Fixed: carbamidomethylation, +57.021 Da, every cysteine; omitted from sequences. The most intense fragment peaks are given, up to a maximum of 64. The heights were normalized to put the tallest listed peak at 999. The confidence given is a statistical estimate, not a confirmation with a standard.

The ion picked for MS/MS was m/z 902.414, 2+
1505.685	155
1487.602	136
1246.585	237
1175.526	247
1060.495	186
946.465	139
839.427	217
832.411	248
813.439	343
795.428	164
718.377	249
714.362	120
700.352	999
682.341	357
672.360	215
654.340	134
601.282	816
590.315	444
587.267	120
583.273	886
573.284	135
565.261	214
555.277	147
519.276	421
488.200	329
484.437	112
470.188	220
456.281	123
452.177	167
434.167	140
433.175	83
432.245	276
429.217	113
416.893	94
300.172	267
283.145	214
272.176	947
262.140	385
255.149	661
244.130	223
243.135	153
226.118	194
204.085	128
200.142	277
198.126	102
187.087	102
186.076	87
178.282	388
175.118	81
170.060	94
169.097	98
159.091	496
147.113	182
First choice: WLEEADNNNGAASGLDK (prob. 50%); else WLEEADNNNGAASGIDK (prob. 50%)
These differ only by I and L, which have the same mass.
Identified fragments, assuming the first:
mz,ion
147.113,y1
262.140,y2
432.245,y4
519.276,y5
590.315,y6
718.377,y8
832.411,y9
946.465,y10
1060.495,y11
1175.526,y12
1246.585,y13
300.172,b2
429.217,b3
244.130,y2-H2O
573.284,y6-NH3
700.352,y8-H2O
1487.602,y15-NH3
272.176,a2
243.135,int(LE)
159.091,imm W

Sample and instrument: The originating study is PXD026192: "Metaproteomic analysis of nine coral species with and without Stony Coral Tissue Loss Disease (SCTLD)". Recorded for this sample: organism: Dichocoenia stokesii; material: coral nubbin (tissue with skeleton). enzyme=trypsin. The mass spectrometer used for acquisition was Orbitrap Fusion Lumos.